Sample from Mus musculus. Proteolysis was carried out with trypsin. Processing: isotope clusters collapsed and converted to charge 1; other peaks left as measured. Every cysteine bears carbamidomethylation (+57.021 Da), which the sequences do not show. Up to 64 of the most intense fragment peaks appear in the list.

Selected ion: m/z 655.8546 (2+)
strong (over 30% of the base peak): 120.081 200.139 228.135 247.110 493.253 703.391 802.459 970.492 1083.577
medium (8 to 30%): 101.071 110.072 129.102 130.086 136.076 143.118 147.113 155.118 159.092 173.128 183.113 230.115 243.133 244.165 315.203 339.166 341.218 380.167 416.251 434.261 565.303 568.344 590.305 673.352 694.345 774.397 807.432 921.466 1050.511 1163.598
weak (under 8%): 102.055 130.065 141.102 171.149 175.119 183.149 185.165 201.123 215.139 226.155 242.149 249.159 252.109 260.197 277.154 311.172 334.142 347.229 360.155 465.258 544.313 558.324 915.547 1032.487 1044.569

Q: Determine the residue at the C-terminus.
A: Lysine (K)

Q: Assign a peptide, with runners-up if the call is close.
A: NILYLQ[+0.9840]MSSLK
Probability: 0.99
Other candidates: none close

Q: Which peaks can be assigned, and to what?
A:
y1-H2O+: 129.102
y1-NH3+: 130.086
imm(Y): 136.076
y1+: 147.113
a2+: 200.139
b2+: 228.135
y2+: 260.197
y6-NH3++: 339.166
b3+: 341.218
y3+: 347.229
y4-H2O+: 416.251
y4+: 434.261
y5+: 565.303
y6+: 694.345
y7+: 807.432
y8+: 970.492
y9+: 1083.577